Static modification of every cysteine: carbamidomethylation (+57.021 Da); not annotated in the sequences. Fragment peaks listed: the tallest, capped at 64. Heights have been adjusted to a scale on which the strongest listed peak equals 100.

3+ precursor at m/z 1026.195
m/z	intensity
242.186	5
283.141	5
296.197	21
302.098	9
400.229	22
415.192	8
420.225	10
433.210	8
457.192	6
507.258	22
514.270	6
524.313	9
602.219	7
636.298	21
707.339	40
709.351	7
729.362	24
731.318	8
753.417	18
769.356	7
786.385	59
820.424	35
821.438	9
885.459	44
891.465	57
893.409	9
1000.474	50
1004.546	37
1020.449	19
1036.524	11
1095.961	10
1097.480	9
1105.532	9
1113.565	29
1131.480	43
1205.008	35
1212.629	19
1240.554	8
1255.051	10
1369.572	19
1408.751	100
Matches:
1) LSLYTACGGISPAYTLPVVLDVGTNNPQR [good]
PTMs: only the fixed ones; Molecular formula: C136H218N36O43S; Theoretical neutral mass: 3075.5699 Da; Intensity explained: 46%; Bonds covered: 10 of 28; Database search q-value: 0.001
Fragment annotation:
1408.751 y13
786.385 y7
1000.474 y9
885.459 y8
1113.565 y10
729.362 y6
400.229 y3
296.197 b3-H2O
1212.629 y11
1036.524 b10
1105.532 b11-H2O
433.210 PAYT internal
769.356 y7-NH3
514.270 y4

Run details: enzyme=trypsin. Which instrument and fragmentation? Q Exactive HF and HCD.